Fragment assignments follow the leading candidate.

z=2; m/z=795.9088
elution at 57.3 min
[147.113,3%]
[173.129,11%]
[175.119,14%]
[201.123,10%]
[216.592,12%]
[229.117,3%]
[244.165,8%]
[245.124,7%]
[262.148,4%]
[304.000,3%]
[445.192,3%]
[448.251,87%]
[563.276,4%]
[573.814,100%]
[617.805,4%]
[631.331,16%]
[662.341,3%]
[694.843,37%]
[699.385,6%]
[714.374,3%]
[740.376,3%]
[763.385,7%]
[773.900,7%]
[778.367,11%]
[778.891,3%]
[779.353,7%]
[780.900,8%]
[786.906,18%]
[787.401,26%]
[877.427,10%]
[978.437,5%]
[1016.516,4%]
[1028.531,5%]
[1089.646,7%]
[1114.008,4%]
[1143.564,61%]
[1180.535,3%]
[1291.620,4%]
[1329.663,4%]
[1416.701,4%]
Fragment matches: 573.81 = y10 2+ | 448.25 = y4 | 1143.56 = b10 | 787.40 = prec-NH3 2+ | 786.91 = prec-H2O 2+ | 631.33 = y11 2+ | 175.12 = y1 | 173.13 = a2 | 877.43 = y8 | 201.12 = b2 | 763.39 = y7 | 245.12 = y2-NH3 | 1028.53 = b9 | 1329.66 = b12 | 1416.70 = b13 | 563.28 = y5 | 1016.52 = y9-NH3 | 262.15 = y2 | 714.37 = b6 | 662.34 = y6 | 445.19 = b4 | 229.12 = internal-DL
Top hit: SIEDLRNTVDSVSR
Reliability: 99%
Modifications: none; Precursor mass error: +1.3 ppm; Bond coverage: 10 of 13; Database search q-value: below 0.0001; Species: Bos taurus; Order taken from the database: S1-I2, L5-R6, S11-V12

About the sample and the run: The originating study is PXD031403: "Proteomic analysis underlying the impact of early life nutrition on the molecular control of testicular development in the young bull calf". Species: Bos taurus. Sample details: material: testes parenchyma. Enzyme used for proteolysis: trypsin. Mass spectrometer Q Exactive, fragmentation HCD.